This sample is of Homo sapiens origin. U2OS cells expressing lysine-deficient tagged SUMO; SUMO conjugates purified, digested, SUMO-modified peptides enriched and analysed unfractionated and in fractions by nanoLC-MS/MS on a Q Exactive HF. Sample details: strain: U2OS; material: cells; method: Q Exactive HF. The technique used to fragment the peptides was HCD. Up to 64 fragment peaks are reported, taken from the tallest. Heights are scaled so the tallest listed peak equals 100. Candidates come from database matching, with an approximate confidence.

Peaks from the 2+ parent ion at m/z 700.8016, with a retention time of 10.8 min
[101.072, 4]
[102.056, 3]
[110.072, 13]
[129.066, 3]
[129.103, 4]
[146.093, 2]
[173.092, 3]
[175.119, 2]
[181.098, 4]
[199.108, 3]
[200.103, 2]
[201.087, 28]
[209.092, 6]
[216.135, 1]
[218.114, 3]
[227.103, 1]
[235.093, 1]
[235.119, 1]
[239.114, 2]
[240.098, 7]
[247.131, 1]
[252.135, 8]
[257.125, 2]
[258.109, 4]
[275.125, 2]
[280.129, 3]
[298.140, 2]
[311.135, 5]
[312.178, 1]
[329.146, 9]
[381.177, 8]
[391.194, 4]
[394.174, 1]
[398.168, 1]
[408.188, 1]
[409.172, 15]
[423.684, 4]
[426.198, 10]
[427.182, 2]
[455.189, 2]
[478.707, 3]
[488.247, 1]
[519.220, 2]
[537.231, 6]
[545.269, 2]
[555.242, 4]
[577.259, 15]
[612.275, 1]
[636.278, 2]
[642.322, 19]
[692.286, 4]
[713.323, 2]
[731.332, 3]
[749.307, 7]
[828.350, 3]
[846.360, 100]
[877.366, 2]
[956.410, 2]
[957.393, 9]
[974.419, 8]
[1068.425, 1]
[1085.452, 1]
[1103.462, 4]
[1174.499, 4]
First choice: EPAEQPGDGERTD
P(correct): 0.99
PTMs: none | Intensity explained: 75% | Bond coverage: 10 of 12 | Neutral mass: 1399.589 Da | Residues whose order the peaks leave open: G9-E10, T12-D13
Marked peaks: Q immonium 101.072, a1 102.056, internal-AE-CO 173.092, a2 199.108, internal-AE 201.087, b2-H2O 209.092, b2 227.103, y2 235.093, internal-EQ-H2O 240.098, internal-EQ 258.109, b3-H2O 280.129, b3 298.140, internal-AEQ-H2O 311.135, internal-AEQ 329.146, y3 391.194, internal-QPGD 398.168, b4-H2O 409.172, y8²⁺ 423.684, internal-PAEQ 426.198, b4 427.182, y9-H2O²⁺ 478.707, b5-H2O 537.231, b5 555.242, y5 577.259, internal-PGDGER 612.275, y12²⁺ 636.278, y6 692.286, y7 749.307, y8-H2O 828.350, y8 846.360, y9-H2O 956.410, y9-NH3 957.393, y9 974.419, y10-H2O 1085.452, y10 1103.462, y11 1174.499